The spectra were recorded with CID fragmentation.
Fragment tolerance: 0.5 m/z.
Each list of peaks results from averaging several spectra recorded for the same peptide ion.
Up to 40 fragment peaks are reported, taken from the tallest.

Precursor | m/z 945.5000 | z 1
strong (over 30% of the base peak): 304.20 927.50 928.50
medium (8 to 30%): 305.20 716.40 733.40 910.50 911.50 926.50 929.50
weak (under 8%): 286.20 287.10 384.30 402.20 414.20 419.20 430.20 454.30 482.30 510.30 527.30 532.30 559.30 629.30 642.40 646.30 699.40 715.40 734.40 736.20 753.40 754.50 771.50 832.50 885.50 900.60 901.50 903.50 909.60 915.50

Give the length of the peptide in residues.
Residues: 8.

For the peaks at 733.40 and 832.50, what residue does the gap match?
For a gap of 99.10, the match is valine (V), with residue mass 99.07.

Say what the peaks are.
* 304.20 = y2 +ER
* 733.40 = y6
* 832.50 = y7 +V
* 716.40 = y6-17
* 753.40 = b7-18
* 927.50 = prec-18
* 734.40 = y6 isotope

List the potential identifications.
* LVSNIDER - confident

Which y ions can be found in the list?
y2, y6 and y7.

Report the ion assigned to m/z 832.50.
The m/z 832.50 peak is y7, meaning the last 7 residues (VSNIDER), charge 1+.